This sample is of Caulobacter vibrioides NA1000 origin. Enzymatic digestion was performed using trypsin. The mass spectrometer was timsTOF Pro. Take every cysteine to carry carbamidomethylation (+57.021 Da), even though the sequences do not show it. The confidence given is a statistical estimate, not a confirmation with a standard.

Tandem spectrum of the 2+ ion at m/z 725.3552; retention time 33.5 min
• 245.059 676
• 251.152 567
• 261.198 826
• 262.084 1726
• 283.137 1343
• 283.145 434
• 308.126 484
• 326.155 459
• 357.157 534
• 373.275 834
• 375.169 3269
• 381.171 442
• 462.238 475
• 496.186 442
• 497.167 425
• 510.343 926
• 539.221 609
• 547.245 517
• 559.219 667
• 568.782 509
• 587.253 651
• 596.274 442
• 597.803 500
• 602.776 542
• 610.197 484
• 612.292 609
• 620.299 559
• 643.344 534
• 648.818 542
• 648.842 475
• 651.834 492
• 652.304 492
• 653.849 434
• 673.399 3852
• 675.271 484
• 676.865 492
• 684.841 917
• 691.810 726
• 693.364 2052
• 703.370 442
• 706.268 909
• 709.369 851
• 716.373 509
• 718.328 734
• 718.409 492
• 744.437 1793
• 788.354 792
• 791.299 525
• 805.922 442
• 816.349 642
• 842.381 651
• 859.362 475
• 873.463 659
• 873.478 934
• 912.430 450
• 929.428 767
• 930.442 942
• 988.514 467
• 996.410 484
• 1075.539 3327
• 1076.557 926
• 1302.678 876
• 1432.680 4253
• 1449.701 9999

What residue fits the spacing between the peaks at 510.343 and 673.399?
The spacing of 163.056 matches tyrosine (Y), whose residue mass is 163.063.

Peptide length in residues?
12 residues long.

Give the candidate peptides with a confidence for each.
1. M[Oxidation]NLSDEAYHLIK (confidence 99%)

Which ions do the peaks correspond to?
373.275 [y3], 510.343 [y4], 673.399 [y5], 744.437 [y6], 873.478 [y7], 988.514 [y8], 1075.539 [y9], 1302.678 [y11], 651.834 [y11 2+], 262.084 [b2], 375.169 [b3], 706.268 [b6], 539.221 [b9 2+], 652.304 [b11 2+], 245.059 [b2-NH3], 357.157 [b3-H2O], 559.219 [b5-H2O], 587.253 [b10-NH3 2+], 1449.701 [precursor]

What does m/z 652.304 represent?
The ion at m/z 652.304 is b11 2+, corresponding to the first 11 residues (MNLSDEAYHLI), charge 2+.

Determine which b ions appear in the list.
b2, b3, b6, b9 and b11.

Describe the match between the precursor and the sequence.
Calculated m/z: 725.3558; error: -0.8 ppm.